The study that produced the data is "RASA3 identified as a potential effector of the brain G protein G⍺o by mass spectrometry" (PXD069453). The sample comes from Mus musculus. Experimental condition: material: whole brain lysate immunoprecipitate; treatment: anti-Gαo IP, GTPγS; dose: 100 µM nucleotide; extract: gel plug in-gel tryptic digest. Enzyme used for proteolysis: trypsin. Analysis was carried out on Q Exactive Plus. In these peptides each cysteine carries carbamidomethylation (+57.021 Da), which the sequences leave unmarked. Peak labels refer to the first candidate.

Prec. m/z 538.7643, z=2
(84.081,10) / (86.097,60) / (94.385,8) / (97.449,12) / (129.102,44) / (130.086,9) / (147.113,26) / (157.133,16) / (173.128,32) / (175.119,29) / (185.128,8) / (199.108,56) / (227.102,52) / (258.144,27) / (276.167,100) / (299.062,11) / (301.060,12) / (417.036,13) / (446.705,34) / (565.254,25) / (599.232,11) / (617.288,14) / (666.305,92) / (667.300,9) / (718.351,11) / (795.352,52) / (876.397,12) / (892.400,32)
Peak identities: y1 at 175.119; y2 at 276.167; y5 at 565.254; y6 at 666.305; y7 at 795.352; y8 at 892.400; y8²⁺ at 446.705; b2 at 185.128; a2 at 157.133; int. PE-CO at 199.108; int. PE at 227.102; imm(L/I) at 86.097
Potential peptides:
1. LAPETSSDTR - 99%
PTMs: none
Formula: C43H73N13O19
Precursor error: -0.5 ppm
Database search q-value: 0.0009
Neutral mass: 1075.514 Da